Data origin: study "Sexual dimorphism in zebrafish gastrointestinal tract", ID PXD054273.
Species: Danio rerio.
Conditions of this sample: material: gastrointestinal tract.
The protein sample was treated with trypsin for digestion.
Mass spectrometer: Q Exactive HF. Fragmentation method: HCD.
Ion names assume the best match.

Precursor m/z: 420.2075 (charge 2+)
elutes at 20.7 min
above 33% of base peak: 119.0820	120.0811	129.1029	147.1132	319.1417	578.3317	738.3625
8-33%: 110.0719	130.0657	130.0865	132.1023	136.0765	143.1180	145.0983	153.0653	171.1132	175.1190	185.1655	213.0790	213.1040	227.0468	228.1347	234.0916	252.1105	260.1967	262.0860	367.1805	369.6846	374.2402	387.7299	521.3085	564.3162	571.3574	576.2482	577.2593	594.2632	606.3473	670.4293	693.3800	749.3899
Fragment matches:
y_1 +K: 147.1132
y_2 +L: 260.1967
y_3 +N: 374.2402
y_4 +F: 521.3085
y_5 +G: 578.3317
y_6 +C(cam): 738.3625
y_6^2: 369.6846
b_2 +TC(cam): 262.0860
y_1-H2O: 129.1029
y_1-NH3: 130.0865
a_2: 234.0916
int NL: 228.1347
int GFN: 319.1417
F immonium: 120.0811
Proposed sequence: TC(cam)GFNLK (confidence 0.99)
PTMs: carbamidomethylation on C2; Chemical formula: C36H58N10O11S; Monoisotopic mass: 838.4007 Da; Error: -0.3 ppm; Bond coverage: 6 of 6; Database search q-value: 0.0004; Species: Danio rerio; Order taken from the database: none